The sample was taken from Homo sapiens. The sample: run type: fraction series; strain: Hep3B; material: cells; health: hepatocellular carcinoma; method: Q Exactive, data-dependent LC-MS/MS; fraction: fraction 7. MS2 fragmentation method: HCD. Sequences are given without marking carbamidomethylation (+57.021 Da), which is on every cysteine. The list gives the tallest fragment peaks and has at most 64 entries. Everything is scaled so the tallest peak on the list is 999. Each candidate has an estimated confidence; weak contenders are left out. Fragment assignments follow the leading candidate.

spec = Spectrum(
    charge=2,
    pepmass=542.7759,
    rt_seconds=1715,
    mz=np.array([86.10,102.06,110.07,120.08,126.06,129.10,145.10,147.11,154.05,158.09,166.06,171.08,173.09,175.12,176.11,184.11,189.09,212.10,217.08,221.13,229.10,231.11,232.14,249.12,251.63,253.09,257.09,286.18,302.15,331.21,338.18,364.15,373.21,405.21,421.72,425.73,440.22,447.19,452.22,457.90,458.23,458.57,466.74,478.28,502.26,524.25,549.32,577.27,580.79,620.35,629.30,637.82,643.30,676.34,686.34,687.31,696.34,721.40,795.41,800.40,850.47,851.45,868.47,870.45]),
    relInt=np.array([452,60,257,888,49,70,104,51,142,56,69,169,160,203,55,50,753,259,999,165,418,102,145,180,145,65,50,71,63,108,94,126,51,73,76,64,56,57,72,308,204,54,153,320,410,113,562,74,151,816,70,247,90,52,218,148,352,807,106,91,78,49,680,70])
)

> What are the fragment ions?
b2 = 217.08, imm. F = 120.08, y6 = 620.35, y7 = 721.40, a2 = 189.09, y8 = 868.47, y5 = 549.32, y4 = 478.28, y1 = 175.12, internal FT = 249.12, internal FT-CO = 221.13, internal TA = 173.09, y2 = 232.14, b3 = 364.15, y3 = 331.21, internal TA-CO = 145.10, internal FT-H2O = 231.11, y8-H2O = 850.47, y8-H2O++ = 425.73, imm. E = 102.06, b4-H2O = 447.19, y1-NH3 = 158.09

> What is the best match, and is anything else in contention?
{"SEFTAAFVGR": "99%"}

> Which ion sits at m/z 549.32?
The annotation at m/z 549.32 is y5, which stands for the last 5 residues (AFVGR), charge 1+.

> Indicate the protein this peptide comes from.
Importin-9 (IPO9, Q96P70), residues 756 to 765.

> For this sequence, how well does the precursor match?
The error is +2.2 ppm relative to the theoretical m/z of 542.7747.

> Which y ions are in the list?
y1, y2, y3, y4, y5, y6, y7 and y8.